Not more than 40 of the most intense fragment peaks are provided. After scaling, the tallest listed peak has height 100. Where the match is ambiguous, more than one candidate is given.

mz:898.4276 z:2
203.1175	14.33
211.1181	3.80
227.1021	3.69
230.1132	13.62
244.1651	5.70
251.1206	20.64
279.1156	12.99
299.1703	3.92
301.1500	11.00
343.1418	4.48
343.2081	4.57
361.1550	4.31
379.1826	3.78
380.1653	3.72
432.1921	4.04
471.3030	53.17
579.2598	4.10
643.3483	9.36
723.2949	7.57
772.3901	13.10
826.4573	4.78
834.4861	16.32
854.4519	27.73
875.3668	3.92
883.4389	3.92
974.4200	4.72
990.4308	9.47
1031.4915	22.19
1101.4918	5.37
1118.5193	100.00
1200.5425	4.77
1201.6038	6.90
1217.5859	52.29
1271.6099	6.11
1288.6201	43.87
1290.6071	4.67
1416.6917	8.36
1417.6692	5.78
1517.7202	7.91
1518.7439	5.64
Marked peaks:
1118.52 → y10
471.30 → y4
1217.59 → y11
1288.62 → y12
1031.49 → y9
251.12 → a2
230.11 → int TQ
772.39 → y7
279.12 → b2
301.15 → int TQA
643.35 → y6
1416.69 → y13
1517.72 → y14
1271.61 → y12-NH3
244.17 → y2
1101.49 → y10-NH3
343.14 → int MTQ-H2O
361.16 → int MTQ
579.26 → b5
432.19 → int MTQA
883.44 → y8-NH3
299.17 → int QAV
380.17 → b3
Top candidate: FMTQAVSMQEGDARPK
Chance of being right: 0.99
Lower-ranked matches: none
Mods: none
Formula: C75H122N22O25S2
Calculated mass: 1794.8393 Da
Error: +0.8 ppm
Intensity explained: 76%
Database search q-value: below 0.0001
Protein: Uncharacterized protein (g.16131, A0A1B6GRR8)
Position in protein: 87-102
Precursor neutral mass: 1794.841 Da
Residues whose order the peaks leave open: F1-M2, M8-Q9, G11-D12, A13-R14, P15-K16

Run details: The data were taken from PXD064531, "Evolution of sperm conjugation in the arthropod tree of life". Digestion: trypsin. The data come from Orbitrap Fusion Lumos.